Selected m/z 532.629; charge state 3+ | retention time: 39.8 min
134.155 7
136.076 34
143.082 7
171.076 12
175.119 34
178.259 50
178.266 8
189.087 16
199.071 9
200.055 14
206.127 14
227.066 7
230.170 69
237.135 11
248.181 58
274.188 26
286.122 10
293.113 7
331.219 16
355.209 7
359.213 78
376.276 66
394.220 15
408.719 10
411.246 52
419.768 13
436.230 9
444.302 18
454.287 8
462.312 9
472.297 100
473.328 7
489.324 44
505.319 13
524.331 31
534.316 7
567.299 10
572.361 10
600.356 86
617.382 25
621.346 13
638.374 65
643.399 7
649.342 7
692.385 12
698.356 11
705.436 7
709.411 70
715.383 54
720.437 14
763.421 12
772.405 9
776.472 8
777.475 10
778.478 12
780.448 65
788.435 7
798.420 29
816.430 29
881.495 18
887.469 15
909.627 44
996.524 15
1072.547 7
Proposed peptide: (+229.16)-ELQN(+0.98)TAANLHVR
Match probability: 0.99
Modifications: a TMT 6/10/11-plex tag on the N-terminus and deamidation on N4 | Theoretical neutral mass: 1594.8630 Da | Matched intensity: 65% | Bond coverage: 11 of 11 | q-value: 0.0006 | Precursor neutral mass: 1594.865 Da | Order taken from the database: none
Annotated peaks:
b2 472.297
b3 600.356
b1 359.213
y6 709.411
cleaved tag 230.170
y5 638.374
y7 780.448
b4 715.383
y3 411.246
y1 175.119
y4 524.331
b5 816.430
b5-H2O 798.420
y2 274.188
a2 444.302
y8 881.495
a1 331.219
y3-NH3 394.220
y9 996.524
b6 887.469
y3++ 206.127
y5-NH3 621.346
y6-NH3 692.385
y7-NH3 763.421
b4-NH3 698.356
int HV 237.135
a3 572.361
int ANLH 436.230
b2-H2O 454.287
y6++ 355.209
b8 1072.547
int AA 143.082
a5 788.435

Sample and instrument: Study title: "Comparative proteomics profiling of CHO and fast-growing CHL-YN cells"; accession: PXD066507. The biological source of the sample is Cricetulus griseus. The study compares the proteomes of antibody-producing Chinese hamster lung (CHL-YN) cells, antibody-producing CHO-K1 cells and Chinese hamster lung tissue. The aim is to find which features of the fast-growing CHL-YN host come from the tissue and which are unique to the cell line. Biological triplicates of each group were TMT10plex-labelled, pooled and fractionated into 24 fractions, so each run holds all groups. Sample details: tmt channels: CHO-K1-IgG cells, CHL-YN-IgG cells, lung tissue (triplicates); fraction: 23. Proteins were subjected to digestion with trypsin. How were the spectra acquired? On Orbitrap Fusion Lumos, using HCD.